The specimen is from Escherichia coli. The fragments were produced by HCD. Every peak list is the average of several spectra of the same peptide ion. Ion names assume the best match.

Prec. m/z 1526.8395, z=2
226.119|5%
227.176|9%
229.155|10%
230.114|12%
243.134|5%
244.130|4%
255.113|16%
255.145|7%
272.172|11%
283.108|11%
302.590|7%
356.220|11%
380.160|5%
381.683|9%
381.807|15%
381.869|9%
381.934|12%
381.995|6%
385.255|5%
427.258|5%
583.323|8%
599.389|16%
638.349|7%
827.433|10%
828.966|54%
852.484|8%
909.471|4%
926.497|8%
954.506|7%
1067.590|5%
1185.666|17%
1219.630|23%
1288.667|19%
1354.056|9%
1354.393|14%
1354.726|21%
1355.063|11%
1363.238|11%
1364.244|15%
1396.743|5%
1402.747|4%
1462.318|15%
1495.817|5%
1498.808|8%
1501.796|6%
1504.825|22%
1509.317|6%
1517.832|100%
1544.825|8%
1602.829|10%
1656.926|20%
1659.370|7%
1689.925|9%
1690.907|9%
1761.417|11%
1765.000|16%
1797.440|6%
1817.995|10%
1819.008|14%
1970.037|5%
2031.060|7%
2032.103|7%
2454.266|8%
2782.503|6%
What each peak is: 272.172 = y2 +PR, 385.255 = y3 +L, 599.389 = y5 +TI, 1288.667 = y10, 1656.926 = y13 +RVI, 828.966 = y13²⁺, 1185.666 = y20²⁺, 1462.318 = y25²⁺, 243.134 = b2 +EL, 954.506 = b9, 1067.590 = b10 +L, 1396.743 = b13 +TID, 1765.000 = b16 +RVI, 2454.266 = b21, 255.145 = y2-NH3, 1517.832 = parent-H2O²⁺, 227.176 = int IL
Best match: ELPLTESLALTIDRVIPYWNETILPR (prob. 0.90)
Modified residues: none
Theoretical neutral mass: 3051.6645 Da
Cleavages seen: 10 of 25
From protein: 2,3-bisphosphoglycerate-dependent phosphoglycerate mutase (gpmA, P62707)
Protein's organism: Escherichia coli
Residues the ladder does not order: P3-E6, S7-A9, T11-D13, R14-I16, P17-E21, T22-I23, P25-R26